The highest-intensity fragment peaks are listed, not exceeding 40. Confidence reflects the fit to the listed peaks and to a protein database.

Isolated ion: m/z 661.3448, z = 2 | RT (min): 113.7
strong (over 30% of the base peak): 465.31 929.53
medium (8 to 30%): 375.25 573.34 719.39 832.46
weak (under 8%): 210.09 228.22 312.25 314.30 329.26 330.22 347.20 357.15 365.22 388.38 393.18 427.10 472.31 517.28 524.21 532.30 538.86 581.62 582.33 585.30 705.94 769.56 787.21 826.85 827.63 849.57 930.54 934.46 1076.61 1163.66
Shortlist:
  GTSFPIAMEGALK [0.99]
Modifications: none
Formula: C59H96N14O18S
Theoretical neutral mass: 1320.6748 Da
Precursor mass error: +0.2 ppm
Bond coverage: 7 of 12
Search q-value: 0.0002
Species: Bdellovibrio bacteriovorus
Precursor neutral mass: 1320.675 Da
Stretches of unproven order: G1-T2, A7-M8, G10-K13
Annotated peaks: 388.38: y4; 517.28: y5; 719.39: y7; 832.46: y8; 929.53: y9; 465.31: y9^2+; 1076.61: y10; 1163.66: y11; 582.33: y11^2+; 393.18: b4; 934.46: b9; 573.34: y11-H2O^2+; 375.25: b4-H2O; 585.30: b6-H2O; 365.22: a4; 930.54: y9 M+1

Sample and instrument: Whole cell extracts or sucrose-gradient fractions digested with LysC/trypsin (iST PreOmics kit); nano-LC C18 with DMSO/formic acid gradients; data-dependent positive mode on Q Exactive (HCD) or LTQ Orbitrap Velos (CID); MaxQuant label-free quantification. Experimental condition: organism: Bdellovibrio bacteriovorus; material: cells; extract: sucrose gradient top fraction (soluble cytosolic proteins); method: LTQ Orbitrap Velos, CID, 120 min stepped gradient. Protein cleavage by trypsin. Fragmentation used: CID. Fragments were measured at unit resolution, so match them within 0.5 m/z.